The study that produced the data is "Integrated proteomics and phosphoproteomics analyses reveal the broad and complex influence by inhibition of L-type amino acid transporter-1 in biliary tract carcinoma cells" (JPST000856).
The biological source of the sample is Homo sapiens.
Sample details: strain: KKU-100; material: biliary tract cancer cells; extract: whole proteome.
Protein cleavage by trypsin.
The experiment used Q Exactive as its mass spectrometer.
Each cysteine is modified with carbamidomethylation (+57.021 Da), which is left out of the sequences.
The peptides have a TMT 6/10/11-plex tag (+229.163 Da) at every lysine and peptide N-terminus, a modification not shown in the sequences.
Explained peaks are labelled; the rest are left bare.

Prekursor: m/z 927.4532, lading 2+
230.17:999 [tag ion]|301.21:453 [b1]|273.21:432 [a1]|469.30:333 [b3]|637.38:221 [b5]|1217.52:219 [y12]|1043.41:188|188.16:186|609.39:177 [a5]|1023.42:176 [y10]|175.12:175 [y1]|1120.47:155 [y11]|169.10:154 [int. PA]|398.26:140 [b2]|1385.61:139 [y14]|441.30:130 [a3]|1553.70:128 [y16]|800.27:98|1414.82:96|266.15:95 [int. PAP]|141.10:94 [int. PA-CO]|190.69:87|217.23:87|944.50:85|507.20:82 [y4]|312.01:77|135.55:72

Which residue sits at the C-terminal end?
Arginine [R].

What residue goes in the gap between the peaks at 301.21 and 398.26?
The residue matching the gap of 97.05 is proline (P), residue mass 97.05.

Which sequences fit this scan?
APAPAPPPSGSTSCGDR
P(correct): 0.99

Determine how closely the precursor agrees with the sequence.
The deviation from the calculated m/z of 927.4543 is -1.2 ppm.